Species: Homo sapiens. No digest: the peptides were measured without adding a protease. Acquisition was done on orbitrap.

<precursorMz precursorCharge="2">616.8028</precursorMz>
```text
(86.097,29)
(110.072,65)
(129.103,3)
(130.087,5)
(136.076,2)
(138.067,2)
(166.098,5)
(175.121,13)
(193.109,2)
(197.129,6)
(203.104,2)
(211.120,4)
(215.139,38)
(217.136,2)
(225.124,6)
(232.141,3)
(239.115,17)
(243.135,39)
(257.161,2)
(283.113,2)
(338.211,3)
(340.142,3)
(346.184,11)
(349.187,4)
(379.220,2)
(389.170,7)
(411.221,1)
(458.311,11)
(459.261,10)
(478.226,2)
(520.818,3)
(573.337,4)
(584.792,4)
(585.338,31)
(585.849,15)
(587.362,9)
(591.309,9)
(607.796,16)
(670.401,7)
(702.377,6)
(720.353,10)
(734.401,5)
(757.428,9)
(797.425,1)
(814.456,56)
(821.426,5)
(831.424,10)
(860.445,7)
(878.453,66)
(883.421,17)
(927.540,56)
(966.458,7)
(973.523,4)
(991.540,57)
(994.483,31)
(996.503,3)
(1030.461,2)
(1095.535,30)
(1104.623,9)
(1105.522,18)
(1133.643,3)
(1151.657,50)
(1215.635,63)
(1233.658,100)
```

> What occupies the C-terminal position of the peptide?
It is arginine (R).

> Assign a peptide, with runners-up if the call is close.
  HTYEEDAIVR: firm, 99%

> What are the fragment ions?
{"imm. L/I": 86.097, "imm. H": 110.072, "imm. Y": 136.076, "y1": 175.121, "a2": 211.120, "b2": 239.115, "y2-NH3": 257.161, "y4": 458.311, "y5": 573.337, "precursor-H2O++": 607.796, "y6": 702.377, "y7": 831.424, "y8": 994.483, "y9": 1095.535}
Looks chimeric with: ELIGSM[Oxidation]KINGR/2 at m/z 617.34, with y2 232.141, b2 243.135, y3 346.184, y5 587.362, y6 734.401, y8 878.453, y9 991.540, y10 1104.623